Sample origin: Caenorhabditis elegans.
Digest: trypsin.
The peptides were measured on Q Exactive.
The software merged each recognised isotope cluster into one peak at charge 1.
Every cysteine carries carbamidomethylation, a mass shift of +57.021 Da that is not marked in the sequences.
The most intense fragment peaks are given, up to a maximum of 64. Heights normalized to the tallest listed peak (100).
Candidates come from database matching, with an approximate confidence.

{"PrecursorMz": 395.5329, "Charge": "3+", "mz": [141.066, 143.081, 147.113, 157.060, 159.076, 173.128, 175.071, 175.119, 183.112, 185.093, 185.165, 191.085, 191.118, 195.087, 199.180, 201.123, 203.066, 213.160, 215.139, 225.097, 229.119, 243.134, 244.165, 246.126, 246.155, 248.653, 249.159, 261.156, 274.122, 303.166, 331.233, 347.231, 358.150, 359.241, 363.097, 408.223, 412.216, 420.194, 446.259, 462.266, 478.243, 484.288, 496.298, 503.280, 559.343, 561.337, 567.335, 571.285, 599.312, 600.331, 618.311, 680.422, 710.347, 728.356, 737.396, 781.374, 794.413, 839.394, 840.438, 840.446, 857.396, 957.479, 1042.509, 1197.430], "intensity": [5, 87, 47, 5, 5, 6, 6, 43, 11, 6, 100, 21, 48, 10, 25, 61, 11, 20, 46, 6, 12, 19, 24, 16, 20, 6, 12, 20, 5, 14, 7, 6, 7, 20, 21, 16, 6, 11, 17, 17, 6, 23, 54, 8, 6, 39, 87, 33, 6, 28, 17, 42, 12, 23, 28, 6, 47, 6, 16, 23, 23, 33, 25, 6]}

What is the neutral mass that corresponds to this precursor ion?
The value is 1183.577 Da, the product of (m/z − 1.00728) and 3.

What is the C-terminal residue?
R, that is, arginine.

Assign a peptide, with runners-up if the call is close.
AASDCLAHLAR - near certain

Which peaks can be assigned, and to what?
{"143.081": "b2", "175.119": "y1", "246.155": "y2", "248.653": "y4++", "359.241": "y3", "363.097": "internal-SDC", "412.216": "y7-NH3++", "478.243": "y8++", "496.298": "y4", "567.335": "y5", "680.422": "y6", "840.446": "y7", "1042.509": "y9"}

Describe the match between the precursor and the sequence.
Computed m/z 395.5329, giving +0.1 ppm error.

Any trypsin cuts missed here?
Count: 0.

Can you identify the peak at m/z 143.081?
The identity of the m/z 143.081 peak is b2: the first 2 residues (AA), charge 1+.